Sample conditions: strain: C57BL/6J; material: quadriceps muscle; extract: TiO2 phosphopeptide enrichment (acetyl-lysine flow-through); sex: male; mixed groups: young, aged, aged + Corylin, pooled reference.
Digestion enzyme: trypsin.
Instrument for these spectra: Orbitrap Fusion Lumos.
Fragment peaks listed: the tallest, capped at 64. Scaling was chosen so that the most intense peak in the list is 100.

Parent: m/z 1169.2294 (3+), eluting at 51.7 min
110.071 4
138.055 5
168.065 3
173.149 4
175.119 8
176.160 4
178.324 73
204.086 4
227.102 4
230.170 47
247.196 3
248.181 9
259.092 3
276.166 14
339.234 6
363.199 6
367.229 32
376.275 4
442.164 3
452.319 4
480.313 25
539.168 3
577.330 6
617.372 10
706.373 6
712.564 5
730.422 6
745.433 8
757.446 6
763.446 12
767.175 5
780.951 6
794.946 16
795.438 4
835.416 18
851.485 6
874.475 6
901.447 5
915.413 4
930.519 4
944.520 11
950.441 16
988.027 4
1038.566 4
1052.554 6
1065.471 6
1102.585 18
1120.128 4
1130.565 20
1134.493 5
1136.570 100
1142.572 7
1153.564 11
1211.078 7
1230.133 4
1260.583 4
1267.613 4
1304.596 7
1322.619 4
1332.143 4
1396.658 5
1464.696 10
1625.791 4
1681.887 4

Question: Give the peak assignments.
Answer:
imm H 110.07
y1 175.12
tag ion 230.17
EE internal 259.09
y2 276.17
a1 339.23
y3 363.20
b1 367.23
a2 452.32
b2 480.31
y5 577.33
b3 617.37
y6 706.37
b8++ 730.42
b4 745.43
b9++ 794.95
y7 835.42
b10++ 851.49
b5 874.48
b12++ 944.52
y8 950.44
b13++ 988.03
b14++ 1052.55
y9 1065.47
b7 1102.59
y10-H3PO4 1134.49
parent-H3PO4+++ 1136.57
y19-H3PO4++ 1153.56
y20-H3PO4++ 1211.08
y21-H3PO4++ 1267.61
y12-H3PO4 1304.60
y22-H3PO4++ 1332.14
y24-H3PO4++ 1464.70

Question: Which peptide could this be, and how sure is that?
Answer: [+229.1629]-HIHQELDK[+229.1629]ELGESEGLS[+79.9663]DDEETISTR
Assignment confidence: 99%
Runners-up: -

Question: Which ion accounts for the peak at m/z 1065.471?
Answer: m/z 1065.471 corresponds to y9, i.e. the last 9 residues (DDEETISTR), charge 1+.

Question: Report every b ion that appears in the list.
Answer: b1, b2, b3, b4, b5, b7, b8, b9, b10, b12, b13 and b14.

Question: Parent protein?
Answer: Isoform Mu7 of Ankyrin-1 (Ank1, Q02357-7), residues 39 to 64.